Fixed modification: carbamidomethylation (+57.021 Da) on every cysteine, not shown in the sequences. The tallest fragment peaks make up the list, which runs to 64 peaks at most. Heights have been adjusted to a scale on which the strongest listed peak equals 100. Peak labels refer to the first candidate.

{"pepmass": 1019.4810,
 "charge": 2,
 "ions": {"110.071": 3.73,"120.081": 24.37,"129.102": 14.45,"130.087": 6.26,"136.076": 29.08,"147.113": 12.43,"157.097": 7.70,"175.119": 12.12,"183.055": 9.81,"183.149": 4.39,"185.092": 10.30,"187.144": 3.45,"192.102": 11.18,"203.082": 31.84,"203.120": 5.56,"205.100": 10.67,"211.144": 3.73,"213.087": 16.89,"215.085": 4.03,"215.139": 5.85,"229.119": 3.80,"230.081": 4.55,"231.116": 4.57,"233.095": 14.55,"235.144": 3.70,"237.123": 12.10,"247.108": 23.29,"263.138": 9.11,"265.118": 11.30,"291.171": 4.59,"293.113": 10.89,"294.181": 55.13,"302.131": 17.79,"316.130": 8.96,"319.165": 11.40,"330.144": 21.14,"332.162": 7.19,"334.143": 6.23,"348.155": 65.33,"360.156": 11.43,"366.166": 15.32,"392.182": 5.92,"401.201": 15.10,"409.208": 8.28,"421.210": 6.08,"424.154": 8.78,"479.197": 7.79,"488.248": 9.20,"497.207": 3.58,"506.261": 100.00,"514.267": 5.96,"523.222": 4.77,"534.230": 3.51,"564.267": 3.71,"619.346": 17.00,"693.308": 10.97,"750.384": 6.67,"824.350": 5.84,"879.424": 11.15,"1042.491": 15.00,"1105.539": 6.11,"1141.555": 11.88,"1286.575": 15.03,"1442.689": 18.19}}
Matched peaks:
147.113 → y(1)+ +K
294.181 → y(2)+ +F
409.208 → y(3)+ +D
506.261 → y(4)+ +P
619.346 → y(5)+ +L
750.384 → y(6)+ +M
879.424 → y(7)+ +E
1042.491 → y(8)+ +Y
1141.555 → y(9)+ +V
1442.689 → y(12)+ +SDV
265.118 → b(2)+ +YT
366.166 → b(3)+ +T
497.207 → b(4)+ +M
129.102 → y(1)-H2O+
130.087 → y(1)-NH3+
392.182 → y(3)-NH3+
488.248 → y(4)-H2O+
247.108 → b(2)-H2O+
348.155 → b(3)-H2O+
479.197 → b(4)-H2O+
237.123 → a(2)+
183.149 → internal LP-CO
185.092 → internal PD-CO
203.120 → internal MV-CO
205.100 → internal TM-CO
211.144 → internal LP
213.087 → internal PD
215.085 → internal TM-H2O
231.116 → internal MV
233.095 → internal TM
235.144 → internal VY-CO
263.138 → internal VY
293.113 → internal YE
316.130 → internal TTM-H2O
332.162 → internal TMV
334.143 → internal TTM
360.156 → internal PDF
401.201 → internal VSDV
424.154 → internal YEM
523.222 → internal VYEM
120.081 → imm. F
136.076 → imm. Y
Proposed peptides:
  YTTMVSDVVYEMLPDFK (99%)
PTMs: none
Calculated monoisotopic mass: 2036.9475 Da
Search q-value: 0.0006
Order not shown by the fragments: Y1-T2, S6-V8

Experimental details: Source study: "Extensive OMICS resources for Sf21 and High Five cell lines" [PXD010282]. The study's record names Spodoptera frugiperda and Trichoplusia ni. Conditions of this sample: strain: Sf21; material: cells; extract: tryptic peptides, high pH reversed-phase prefractionated; method: MaxQuant Andromeda peak list, HCD FTMS. The proteins were cleaved with trypsin. The peak lists were processed by MaxQuant, which moves fragments of known charge to their 1+ m/z.